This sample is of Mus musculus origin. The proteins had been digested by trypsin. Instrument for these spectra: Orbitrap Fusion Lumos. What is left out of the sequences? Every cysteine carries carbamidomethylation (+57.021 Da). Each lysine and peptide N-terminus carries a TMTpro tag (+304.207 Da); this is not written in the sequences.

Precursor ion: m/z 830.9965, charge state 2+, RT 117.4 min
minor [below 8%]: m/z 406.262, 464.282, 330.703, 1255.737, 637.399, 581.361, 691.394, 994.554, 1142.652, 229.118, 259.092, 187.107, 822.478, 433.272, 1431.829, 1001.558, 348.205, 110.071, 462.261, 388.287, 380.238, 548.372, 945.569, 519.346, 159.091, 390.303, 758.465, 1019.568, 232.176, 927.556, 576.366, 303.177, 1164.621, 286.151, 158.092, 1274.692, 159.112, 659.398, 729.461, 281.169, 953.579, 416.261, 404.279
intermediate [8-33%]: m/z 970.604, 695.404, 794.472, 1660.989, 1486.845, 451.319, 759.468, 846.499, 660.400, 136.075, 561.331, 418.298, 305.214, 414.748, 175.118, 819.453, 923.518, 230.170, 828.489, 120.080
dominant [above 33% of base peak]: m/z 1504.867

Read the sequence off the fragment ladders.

Charge 2+ and m/z 830.9965 put the neutral mass of the precursor at 1659.978 Da.

y ladder, starting at 19.018 for water plus a proton, read from the C-terminus:
y1 175.118: +156.100 = R
y? 303.177: +128.059 = maybe Q, or A + G; order not shown
y? 416.261: +113.084 = L/I
y? 729.461: +313.200 = a gap that this step does not resolve
y? 970.604: +241.143 = maybe L/I + Q; order not shown
y? 1142.652: +172.048 = maybe D + G; order not shown
y? 1255.737: +113.085 = L/I
Last y ion to MH+: 405.25 = T with the terminal +304.21

Start at 1.007 (a proton) and follow the b series from the N-terminus:
b1 406.262: +405.255 = T with the terminal +304.21
b2 519.346: +113.084 = L/I
b3 576.366: +57.020 = G
b4 691.394: +115.028 = D
b5 819.453: +128.059 = Q
b7 1019.568: +200.115 = maybe L/I + S, or T + V; order not shown

From b 819.453, y 729.461 and the neutral mass: 113.08 = L/I
From b 1019.568, y 729.461 and the neutral mass: 87.04 = S
From b 1019.568, y 416.261 and the neutral mass: 226.16 = possibly L/I + L/I

Together the steps give TLGDQLS[226.16 Da]L[128.059 Da]R, with each open stretch written as its mass. Read L as L or I.

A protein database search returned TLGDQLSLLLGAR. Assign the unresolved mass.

226.16: LL, 226.168 by calculation
128.059: GA, 128.059 by calculation
The whole peptide comes to 1659.984 Da, against 1659.978 measured.

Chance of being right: 99%
Fragment annotation:
- y9, 970.60
- p, 1660.99
- cleaved tag, 305.21
- y1, 175.12
- b5, 819.45
- b1, 406.26
- y12, 1255.74
- b4, 691.39
- y11, 1142.65
- p-NH3++, 822.48
- b7-H2O, 1001.56
- a3, 548.37
- b2, 519.35
- b7, 1019.57
- b3, 576.37
- y3, 303.18
- y3-NH3, 286.15
- y1-NH3, 158.09
- y7, 729.46
- y9-NH3, 953.58
- y4, 416.26